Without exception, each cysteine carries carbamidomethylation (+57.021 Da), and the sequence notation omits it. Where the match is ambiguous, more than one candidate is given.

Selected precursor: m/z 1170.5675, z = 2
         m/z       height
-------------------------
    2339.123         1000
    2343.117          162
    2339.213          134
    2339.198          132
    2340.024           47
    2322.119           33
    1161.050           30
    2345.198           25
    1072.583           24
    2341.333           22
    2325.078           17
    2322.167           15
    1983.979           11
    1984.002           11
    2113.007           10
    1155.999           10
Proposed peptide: NIEAYNEESFAPQ[Deamidated]TKEDILK - toss-up
Observed mass: 2339.120 Da
Assigned peaks:
1072.583  y9+
1983.979  y17+
2113.007  y18+

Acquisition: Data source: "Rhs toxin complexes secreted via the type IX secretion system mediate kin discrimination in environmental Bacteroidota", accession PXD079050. Source organism: Chryseobacterium nematophagum. Sample details: material: culture supernatant (secreted proteins); time: overnight culture; extract: TCA precipitation. The enzyme used for digestion was trypsin. The measurements were made on timsTOF HT.